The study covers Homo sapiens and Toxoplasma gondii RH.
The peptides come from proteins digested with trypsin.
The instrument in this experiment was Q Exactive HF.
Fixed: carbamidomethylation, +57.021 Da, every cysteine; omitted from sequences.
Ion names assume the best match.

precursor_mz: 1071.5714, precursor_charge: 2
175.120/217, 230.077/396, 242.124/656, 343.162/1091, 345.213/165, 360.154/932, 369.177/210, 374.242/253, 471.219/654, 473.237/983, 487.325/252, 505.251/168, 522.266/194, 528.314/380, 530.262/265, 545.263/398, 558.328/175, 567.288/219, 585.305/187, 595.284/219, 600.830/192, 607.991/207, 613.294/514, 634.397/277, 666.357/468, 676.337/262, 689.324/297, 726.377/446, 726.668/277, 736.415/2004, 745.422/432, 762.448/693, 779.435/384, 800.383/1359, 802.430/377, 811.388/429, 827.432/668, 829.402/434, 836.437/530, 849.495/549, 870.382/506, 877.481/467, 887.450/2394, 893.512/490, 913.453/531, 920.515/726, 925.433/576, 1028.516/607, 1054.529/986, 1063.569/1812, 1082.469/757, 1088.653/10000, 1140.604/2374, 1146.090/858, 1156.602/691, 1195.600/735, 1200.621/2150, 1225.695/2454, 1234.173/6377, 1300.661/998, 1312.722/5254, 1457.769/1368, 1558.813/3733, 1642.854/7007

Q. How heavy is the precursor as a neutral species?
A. 2141.128 Da; that is (m/z − 1.00728) times 2.

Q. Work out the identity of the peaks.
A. 374.24 y3, 487.33 y4, 634.40 y5, 762.45 y6, 877.48 y7, 1063.57 y9, 1200.62 y10, 600.83 y10^2, 1457.77 y13, 1558.81 y14, 230.08 b2, 343.16 b3, 471.22 b4, 829.40 b8, 745.42 y6-NH3, 567.29 b5-NH3, 811.39 b8-H2O

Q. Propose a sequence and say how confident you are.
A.
  NDLQITGSLHSVDQFLNIK: 0.99
Likely co-fragmented peptide: LPFDLGTPGVDSSEKLEISHPVILYQTVR [z=3] - 175.12 y1, 473.24 b4, 666.36 y5, 779.44 y6, 1088.65 y9